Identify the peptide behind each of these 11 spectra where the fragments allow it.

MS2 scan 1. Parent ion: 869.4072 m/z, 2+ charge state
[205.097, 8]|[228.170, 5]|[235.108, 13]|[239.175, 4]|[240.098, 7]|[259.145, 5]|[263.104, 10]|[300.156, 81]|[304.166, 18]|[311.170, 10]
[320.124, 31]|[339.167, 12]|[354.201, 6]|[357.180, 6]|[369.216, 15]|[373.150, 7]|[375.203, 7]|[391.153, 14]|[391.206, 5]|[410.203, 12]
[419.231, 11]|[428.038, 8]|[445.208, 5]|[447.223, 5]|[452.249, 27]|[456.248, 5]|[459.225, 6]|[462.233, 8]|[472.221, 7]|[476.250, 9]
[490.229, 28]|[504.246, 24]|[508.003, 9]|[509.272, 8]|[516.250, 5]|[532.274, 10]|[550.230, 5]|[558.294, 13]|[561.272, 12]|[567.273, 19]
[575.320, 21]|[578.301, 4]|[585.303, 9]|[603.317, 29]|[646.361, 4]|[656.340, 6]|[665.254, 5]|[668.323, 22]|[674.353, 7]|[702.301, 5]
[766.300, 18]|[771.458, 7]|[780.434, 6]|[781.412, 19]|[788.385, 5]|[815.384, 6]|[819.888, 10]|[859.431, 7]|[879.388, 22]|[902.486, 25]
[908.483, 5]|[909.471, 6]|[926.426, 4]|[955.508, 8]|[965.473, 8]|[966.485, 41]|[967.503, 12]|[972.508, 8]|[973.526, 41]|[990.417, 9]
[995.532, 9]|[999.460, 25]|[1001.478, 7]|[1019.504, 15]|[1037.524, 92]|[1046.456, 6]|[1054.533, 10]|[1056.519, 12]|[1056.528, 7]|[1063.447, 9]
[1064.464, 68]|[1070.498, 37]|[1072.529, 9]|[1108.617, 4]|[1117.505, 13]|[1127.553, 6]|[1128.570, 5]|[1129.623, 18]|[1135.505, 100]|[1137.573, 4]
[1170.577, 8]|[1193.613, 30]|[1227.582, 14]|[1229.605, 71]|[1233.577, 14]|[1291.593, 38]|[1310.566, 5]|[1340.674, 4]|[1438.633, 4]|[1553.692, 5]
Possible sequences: {"LADFGVAGQLTDT[+79.9663]M[+15.9949]AK[+4.0251]": "99%"}
Chemical formula: C71H113[2H]4N18O28PS; Calculated monoisotopic mass: 1736.7994 Da; Precursor mass error: +0.3 ppm; Bonds covered: 11 of 15; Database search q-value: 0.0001; Observed mass: 1736.800 Da; Residues whose order the peaks leave open: L1-A2, G8-Q9, M14-K16
What each peak is:
369.216  y(3)
550.230  y(4)
665.254  y(5)
766.300  y(6)
879.388  y(7)
1064.464  y(9)
1135.505  y(10)
1291.593  y(12)
1553.692  y(14)
300.156  b(3)
447.223  b(4)
504.246  b(5)
603.317  b(6)
674.353  b(7)
859.431  b(9)
972.508  b(10)
452.249  y(4)-H3PO4
567.273  y(5)-H3PO4
668.323  y(6)-H3PO4
702.301  y(6)-CH4SO
781.412  y(7)-H3PO4
815.384  y(7)-CH4SO
909.471  y(8)-H3PO4
990.417  y(8)-NH3
966.485  y(9)-H3PO4
1046.456  y(9)-H2O
1037.524  y(10)-H3PO4
1117.505  y(10)-H2O
1193.613  y(12)-H3PO4
1340.674  y(13)-H3PO4
585.303  b(6)-H2O
656.340  b(7)-H2O
1056.528  b(11)-NH3
1170.577  b(12)-H2O
419.231  a(4)
476.250  a(5)
575.320  a(6)
646.361  a(7)
205.097  int(FG)
235.108  int(DF-CO)
263.104  int(DF)
304.166  int(FGV)
320.124  int(DFG)
375.203  int(FGVA)

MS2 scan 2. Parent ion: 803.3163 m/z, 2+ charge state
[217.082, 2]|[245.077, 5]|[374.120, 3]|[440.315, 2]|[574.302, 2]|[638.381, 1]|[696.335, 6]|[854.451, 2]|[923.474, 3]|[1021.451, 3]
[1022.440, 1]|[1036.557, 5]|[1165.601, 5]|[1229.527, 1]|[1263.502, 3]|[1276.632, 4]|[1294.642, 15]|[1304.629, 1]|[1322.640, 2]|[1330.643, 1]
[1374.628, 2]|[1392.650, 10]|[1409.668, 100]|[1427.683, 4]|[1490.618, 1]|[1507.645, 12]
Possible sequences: {"DEELS[+79.9663]SEES[+79.9663]PR[+6.0201]R[+6.0201]": "75%", "DEELS[+79.9663]S[+79.9663]EESPR[+6.0201]R[+6.0201]": "5%", "DEELSS[+79.9663]EES[+79.9663]PR[+6.0201]R[+6.0201]": "5%"}
Observed mass: 1604.618 Da
What each peak is under the best match:
440.315  y(3)
1490.618  y(11)
245.077  b(2)
374.120  b(3)
638.381  y(5)-H3PO4
854.451  y(7)-H3PO4
1021.451  y(8)-H3PO4
217.082  a(2)

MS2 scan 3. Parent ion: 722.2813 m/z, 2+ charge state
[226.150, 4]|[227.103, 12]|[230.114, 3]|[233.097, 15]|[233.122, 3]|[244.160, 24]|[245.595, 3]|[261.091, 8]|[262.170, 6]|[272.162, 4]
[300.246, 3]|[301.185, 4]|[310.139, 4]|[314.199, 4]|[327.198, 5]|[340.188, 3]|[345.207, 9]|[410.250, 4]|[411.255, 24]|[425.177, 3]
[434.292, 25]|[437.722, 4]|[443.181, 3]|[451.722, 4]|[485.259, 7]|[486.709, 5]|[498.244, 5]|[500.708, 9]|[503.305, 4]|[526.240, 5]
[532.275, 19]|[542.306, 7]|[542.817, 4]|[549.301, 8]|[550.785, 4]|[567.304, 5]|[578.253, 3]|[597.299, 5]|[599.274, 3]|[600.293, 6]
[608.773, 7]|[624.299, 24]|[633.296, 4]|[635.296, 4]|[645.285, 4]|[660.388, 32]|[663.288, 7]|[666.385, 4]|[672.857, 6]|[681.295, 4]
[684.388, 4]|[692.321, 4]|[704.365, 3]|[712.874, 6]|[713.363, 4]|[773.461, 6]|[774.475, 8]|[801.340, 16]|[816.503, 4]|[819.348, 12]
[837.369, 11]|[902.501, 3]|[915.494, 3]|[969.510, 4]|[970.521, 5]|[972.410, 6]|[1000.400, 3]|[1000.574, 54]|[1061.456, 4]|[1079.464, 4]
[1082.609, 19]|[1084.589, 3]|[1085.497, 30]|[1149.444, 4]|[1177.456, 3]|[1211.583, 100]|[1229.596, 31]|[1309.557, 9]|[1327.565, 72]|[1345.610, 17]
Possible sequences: {"EMLS[+79.9663]THSS[+79.9663]PYK[+4.0251]": "60%", "EMLST[+79.9663]HSS[+79.9663]PYK[+4.0251]": "20%", "other": "20%"}
Observed mass: 1442.548 Da
What each peak is under the best match:
314.199  y(2)
411.255  y(3)
578.253  y(4)
261.091  b(2)
567.304  y(5)-H3PO4
704.365  y(6)-H3PO4
972.410  y(8)-H3PO4
486.709  y(8)-H3PO4²⁺
1085.497  y(9)-H3PO4
608.773  y(10)-H3PO4²⁺
681.295  b(6)-H3PO4
233.097  a(2)

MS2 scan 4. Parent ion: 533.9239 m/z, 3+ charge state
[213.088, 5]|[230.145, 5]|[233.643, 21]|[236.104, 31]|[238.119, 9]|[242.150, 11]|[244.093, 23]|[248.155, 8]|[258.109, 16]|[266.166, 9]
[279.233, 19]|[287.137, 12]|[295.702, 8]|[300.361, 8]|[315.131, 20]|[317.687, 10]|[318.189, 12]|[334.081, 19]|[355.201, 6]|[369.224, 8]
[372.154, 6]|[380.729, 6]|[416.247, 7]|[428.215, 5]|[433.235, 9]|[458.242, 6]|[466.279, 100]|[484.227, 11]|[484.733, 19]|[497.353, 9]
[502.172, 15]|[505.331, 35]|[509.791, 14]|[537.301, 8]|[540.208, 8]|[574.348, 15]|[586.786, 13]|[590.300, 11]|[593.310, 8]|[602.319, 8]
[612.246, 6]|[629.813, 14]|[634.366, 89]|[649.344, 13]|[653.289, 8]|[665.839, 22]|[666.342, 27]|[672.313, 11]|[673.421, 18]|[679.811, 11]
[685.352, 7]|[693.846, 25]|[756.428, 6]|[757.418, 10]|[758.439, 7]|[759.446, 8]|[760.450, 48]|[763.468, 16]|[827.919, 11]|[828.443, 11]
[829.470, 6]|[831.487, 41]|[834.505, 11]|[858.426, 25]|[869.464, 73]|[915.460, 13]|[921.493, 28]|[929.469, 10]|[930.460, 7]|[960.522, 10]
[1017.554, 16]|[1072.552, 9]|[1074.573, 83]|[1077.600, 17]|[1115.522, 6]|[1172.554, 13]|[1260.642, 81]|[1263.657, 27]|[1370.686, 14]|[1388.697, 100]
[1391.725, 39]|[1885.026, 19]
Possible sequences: {"GEGAIGSLDYTPEER[+6.0201]": "30%", "other": "70%"}
Observed mass: 1598.750 Da
What each peak is:
1115.522  y(9)
1172.554  y(10)
586.786  y(10)²⁺
244.093  b(3)
315.131  b(4)
428.215  b(5)
685.352  b(8)
287.137  a(4)

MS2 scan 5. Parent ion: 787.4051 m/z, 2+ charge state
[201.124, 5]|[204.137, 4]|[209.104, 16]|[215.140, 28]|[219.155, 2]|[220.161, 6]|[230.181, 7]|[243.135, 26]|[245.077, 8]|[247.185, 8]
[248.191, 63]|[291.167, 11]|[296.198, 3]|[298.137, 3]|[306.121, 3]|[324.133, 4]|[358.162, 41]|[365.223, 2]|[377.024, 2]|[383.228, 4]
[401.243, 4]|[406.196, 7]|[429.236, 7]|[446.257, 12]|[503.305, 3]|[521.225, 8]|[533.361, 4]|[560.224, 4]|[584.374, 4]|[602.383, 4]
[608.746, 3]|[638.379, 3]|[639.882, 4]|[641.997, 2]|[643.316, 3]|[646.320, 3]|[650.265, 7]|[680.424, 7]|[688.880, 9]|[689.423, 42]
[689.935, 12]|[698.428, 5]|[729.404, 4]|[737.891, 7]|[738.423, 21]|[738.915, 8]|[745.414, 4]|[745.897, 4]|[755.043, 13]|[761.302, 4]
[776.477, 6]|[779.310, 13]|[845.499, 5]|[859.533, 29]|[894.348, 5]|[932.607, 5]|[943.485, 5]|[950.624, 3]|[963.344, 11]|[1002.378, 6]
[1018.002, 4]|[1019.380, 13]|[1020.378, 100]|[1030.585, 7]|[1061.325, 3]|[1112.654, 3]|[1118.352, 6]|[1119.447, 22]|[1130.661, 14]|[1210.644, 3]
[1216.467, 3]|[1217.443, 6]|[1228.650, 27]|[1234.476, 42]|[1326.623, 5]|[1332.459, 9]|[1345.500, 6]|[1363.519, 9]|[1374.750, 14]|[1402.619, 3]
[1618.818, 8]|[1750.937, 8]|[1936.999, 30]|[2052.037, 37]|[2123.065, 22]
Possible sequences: {"ISLSK[+4.0251]S[+79.9663]PTK[+4.0251]T[+79.9663]DPK[+4.0251]": "98%"}
Chemical formula: C61H98[2H]12N16O27P2; Calculated monoisotopic mass: 1572.7955 Da; Precursor mass error: +0.1 ppm; Bonds covered: 5 of 12; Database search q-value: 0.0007; Observed mass: 1572.796 Da; Residues whose order the peaks leave open: I1-S2, L3-S4, S6-K9, T10-D11, P12-K13
What each peak is:
248.191  y(2)
521.225  y(8)²⁺
201.124  b(2)
401.243  b(4)
533.361  b(5)
1030.585  b(9)
1326.623  b(11)
230.181  y(2)-H2O
446.257  y(4)-H3PO4
776.477  y(7)-H3PO4
943.485  y(8)-H3PO4
296.198  b(3)-H2O
383.228  b(4)-H2O
602.383  b(6)-H3PO4
932.607  b(9)-H3PO4
1228.650  b(11)-H3PO4
738.423  precursor-H3PO4²⁺

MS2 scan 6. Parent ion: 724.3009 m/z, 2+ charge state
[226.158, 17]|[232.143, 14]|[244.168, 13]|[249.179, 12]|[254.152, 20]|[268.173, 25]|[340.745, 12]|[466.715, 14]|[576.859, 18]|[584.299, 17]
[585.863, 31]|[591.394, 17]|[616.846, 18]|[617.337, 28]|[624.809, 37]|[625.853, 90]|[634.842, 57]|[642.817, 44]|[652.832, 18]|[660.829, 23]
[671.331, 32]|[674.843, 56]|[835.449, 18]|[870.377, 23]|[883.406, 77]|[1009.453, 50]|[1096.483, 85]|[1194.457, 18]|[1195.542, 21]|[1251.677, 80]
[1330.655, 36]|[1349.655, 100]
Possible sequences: {"GPVSGS[+79.9663]PDSMNASR[+6.0201]": "85%", "other": "15%"}
Chemical formula: C47[13C]6H89N18O25PS; Calculated monoisotopic mass: 1446.5906 Da; Precursor mass error: -2.3 ppm; Bonds covered: 5 of 13; Observed mass: 1446.587 Da; Residues whose order the peaks leave open: G1-V3, S4-S6, P7-D8, M10-A12, S13-R14
What each peak is:
268.173  y(2)
584.299  y(5)
671.331  y(6)
883.406  y(8)
1194.457  y(11)
254.152  b(3)
1009.453  y(10)-H3PO4
1096.483  y(11)-H3PO4
1195.542  y(12)-H3PO4
226.158  a(3)

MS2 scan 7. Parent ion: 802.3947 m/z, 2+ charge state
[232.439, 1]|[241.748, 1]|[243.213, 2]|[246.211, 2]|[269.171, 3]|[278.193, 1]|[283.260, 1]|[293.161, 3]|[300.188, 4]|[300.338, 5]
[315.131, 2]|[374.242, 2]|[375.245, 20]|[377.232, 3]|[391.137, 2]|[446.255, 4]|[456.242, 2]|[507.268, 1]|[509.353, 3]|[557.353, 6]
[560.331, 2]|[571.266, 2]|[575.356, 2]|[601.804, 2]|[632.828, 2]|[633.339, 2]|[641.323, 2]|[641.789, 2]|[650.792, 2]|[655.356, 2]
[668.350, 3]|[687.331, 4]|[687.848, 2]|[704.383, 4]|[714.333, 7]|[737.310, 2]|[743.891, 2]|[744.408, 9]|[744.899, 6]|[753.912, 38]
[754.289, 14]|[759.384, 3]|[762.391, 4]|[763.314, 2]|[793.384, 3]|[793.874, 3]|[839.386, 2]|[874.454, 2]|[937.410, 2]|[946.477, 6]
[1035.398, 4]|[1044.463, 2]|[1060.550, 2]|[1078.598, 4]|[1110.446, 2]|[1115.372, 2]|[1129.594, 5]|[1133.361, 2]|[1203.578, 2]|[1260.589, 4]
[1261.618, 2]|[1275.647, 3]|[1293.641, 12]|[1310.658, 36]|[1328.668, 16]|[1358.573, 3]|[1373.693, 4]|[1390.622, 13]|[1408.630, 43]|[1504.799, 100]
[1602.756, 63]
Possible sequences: {"K[+4.0251]LGAGEGGEASVS[+79.9663]PEK[+4.0251]": "90%"}
Chemical formula: C63H99[2H]8N18O28P; Calculated monoisotopic mass: 1602.7742 Da; Precursor mass error: +0.4 ppm; Bonds covered: 5 of 15; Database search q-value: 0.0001; Observed mass: 1602.775 Da; Residues whose order the peaks leave open: K1-L2, G3-E6, G7-A10, S11-V12, P14-K16
What each peak is:
377.232  y(3)
1358.573  y(14)
246.211  b(2)
560.331  b(6)
874.454  b(10)
1060.550  b(12)
446.255  y(4)-H3PO4
946.477  y(10)-H3PO4
1203.578  y(13)-H3PO4
1260.589  y(14)-H3PO4
793.384  precursor-H2O²⁺
793.874  precursor-NH3²⁺

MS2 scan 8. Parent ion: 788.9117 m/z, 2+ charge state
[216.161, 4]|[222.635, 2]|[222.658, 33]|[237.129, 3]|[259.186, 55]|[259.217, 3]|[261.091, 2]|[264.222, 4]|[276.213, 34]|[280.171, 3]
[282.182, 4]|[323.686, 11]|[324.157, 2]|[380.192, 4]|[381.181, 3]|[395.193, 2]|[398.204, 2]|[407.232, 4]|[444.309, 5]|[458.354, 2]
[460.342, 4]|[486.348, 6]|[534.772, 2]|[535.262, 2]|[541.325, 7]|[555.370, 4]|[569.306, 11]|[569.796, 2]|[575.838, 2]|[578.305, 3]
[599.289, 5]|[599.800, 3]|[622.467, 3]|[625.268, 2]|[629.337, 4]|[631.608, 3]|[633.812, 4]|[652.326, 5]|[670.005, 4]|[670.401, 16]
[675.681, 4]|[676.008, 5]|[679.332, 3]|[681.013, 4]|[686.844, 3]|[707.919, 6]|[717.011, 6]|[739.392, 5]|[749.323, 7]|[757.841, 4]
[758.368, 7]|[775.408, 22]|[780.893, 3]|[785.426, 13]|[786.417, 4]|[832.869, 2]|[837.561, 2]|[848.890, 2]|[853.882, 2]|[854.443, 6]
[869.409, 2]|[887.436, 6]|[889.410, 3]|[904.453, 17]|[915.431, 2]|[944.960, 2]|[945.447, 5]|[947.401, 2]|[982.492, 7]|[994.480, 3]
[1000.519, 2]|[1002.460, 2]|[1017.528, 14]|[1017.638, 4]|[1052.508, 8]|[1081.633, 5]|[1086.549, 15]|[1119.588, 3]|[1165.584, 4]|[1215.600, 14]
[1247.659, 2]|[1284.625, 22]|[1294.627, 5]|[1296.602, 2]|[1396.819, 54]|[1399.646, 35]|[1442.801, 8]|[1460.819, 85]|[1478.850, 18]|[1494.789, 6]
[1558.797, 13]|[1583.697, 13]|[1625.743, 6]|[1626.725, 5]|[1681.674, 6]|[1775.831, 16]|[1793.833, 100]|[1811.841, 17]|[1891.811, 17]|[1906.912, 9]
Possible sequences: {"QSLS[+79.9663]PM[+15.9949]SQR[+6.0201]PVLK[+4.0251]": "45%", "other": "55%"}
Observed mass: 1575.809 Da
What each peak is:
264.222  y(2)
460.342  y(4)
622.467  y(5)
837.561  y(7)
1081.633  y(9)
541.325  y(9)²⁺
575.838  y(10)-H3PO4²⁺
398.204  b(4)-H3PO4

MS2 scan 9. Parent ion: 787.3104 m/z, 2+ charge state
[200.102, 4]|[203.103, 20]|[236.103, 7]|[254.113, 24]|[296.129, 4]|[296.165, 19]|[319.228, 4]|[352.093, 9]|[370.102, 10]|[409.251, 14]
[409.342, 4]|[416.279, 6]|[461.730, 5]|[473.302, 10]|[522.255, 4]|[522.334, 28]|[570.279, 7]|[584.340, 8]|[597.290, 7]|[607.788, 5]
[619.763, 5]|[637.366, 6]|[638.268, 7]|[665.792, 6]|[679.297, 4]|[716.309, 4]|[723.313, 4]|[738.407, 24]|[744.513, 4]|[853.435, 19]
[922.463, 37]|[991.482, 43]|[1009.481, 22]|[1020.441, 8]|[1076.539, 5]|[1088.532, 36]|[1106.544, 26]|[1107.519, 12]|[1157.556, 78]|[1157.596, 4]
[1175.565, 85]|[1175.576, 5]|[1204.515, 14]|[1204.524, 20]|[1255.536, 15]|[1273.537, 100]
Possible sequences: {"TTS[+79.9663]PSS[+79.9663]DTDLLDR[+6.0201]": "95%"}
Chemical formula: C50[13C]6H96N16O32P2; Calculated monoisotopic mass: 1572.6053 Da; Precursor mass error: +0.6 ppm; Bonds covered: 9 of 12; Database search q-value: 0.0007; Observed mass: 1572.606 Da; Residues whose order the peaks leave open: P4-S5, D12-R13
What each peak is:
296.165  y(2)
409.251  y(3)
522.334  y(4)
637.366  y(5)
738.407  y(6)
853.435  y(7)
1020.441  y(8)
1204.515  y(10)
203.103  b(2)
370.102  b(3)
922.463  y(8)-H3PO4
461.730  y(8)-H3PO4²⁺
1009.481  y(9)-H3PO4
1106.544  y(10)-H3PO4
1273.537  y(11)-H3PO4
352.093  b(3)-H2O

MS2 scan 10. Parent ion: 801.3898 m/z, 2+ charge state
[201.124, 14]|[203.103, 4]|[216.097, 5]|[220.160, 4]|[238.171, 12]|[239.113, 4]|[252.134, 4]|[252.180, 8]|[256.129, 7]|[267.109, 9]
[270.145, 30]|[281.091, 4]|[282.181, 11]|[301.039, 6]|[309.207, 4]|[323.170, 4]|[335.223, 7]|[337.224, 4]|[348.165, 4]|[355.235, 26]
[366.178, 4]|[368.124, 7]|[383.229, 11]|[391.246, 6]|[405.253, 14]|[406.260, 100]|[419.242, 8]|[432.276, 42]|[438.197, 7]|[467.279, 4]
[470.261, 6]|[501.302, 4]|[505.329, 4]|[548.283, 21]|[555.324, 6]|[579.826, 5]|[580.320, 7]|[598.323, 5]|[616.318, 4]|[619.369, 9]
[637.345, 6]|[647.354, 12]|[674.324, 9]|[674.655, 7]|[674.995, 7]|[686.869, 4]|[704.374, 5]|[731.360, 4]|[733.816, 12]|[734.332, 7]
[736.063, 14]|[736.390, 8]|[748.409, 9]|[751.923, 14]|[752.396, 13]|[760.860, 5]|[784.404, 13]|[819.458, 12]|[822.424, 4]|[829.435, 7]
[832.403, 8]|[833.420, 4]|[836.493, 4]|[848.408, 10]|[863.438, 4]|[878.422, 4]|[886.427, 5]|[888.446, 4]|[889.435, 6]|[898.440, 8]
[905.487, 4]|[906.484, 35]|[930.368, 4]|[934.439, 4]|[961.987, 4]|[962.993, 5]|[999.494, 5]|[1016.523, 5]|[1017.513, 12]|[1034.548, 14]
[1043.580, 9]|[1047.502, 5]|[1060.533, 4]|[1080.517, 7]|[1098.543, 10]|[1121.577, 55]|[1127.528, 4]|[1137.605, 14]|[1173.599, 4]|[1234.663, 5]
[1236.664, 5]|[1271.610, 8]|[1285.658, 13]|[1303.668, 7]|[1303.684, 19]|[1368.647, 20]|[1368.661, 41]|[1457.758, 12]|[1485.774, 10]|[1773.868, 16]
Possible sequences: {"SIS[+79.9663]LSQSAENVPASK[+4.0251]": "90%", "S[+79.9663]ISLSQSAENVPASK[+4.0251]": "5%"}
Chemical formula: C63H105[2H]4N18O28P; Calculated monoisotopic mass: 1600.7647 Da; Precursor mass error: +0.2 ppm; Bonds covered: 12 of 14; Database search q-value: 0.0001; Observed mass: 1600.765 Da; Residues whose order the peaks leave open: S1-I2, S14-K15
What each peak is under the best match:
238.171  y(2)
309.207  y(3)
406.260  y(4)
505.329  y(5)
619.369  y(6)
748.409  y(7)
819.458  y(8)
906.484  y(9)
1034.548  y(10)
1121.577  y(11)
1234.663  y(12)
201.124  b(2)
368.124  b(3)
220.160  y(2)-H2O
1016.523  y(10)-H2O
1017.513  y(10)-NH3
1303.684  y(13)-H3PO4
270.145  b(3)-H3PO4
383.229  b(4)-H3PO4
470.261  b(5)-H3PO4
598.323  b(6)-H3PO4
1098.543  b(11)-H3PO4
752.396  precursor-H3PO4²⁺
256.129  int(PAS)

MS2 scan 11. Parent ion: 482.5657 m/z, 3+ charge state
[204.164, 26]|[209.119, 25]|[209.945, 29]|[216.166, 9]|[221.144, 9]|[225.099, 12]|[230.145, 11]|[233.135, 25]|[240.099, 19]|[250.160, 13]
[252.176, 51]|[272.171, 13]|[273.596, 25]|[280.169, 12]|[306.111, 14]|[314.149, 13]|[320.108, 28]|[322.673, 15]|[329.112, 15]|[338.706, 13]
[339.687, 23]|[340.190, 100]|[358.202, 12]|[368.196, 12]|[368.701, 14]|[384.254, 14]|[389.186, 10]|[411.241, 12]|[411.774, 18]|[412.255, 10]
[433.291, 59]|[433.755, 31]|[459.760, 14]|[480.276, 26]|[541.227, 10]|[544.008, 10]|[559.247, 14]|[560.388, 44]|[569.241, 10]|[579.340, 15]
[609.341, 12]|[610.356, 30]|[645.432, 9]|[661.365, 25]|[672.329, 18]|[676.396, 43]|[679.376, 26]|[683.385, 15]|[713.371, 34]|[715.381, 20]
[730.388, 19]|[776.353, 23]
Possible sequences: {"HSHS[+79.9663]QLPVGTGNK[+4.0251]": "60%", "HS[+79.9663]HSQLPVGTGNK[+4.0251]": "10%", "other": "30%"}
Observed mass: 1444.675 Da
What each peak is under the best match:
480.276  y(5)
579.340  y(6)
676.396  y(7)
338.706  y(7)²⁺
225.099  b(2)
329.112  b(5)²⁺
559.247  b(5)-H3PO4
320.108  b(5)-H2O²⁺
672.329  b(6)-H3PO4

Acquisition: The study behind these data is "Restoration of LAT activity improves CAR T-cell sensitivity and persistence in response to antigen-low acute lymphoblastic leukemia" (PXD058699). Species sampled: Homo sapiens. Digestion protease: trypsin. The experiment used Q Exactive HF-X as its mass spectrometer. These are deconvoluted peaks, so an ion of higher charge, the precursor included, can appear at its 1+ m/z.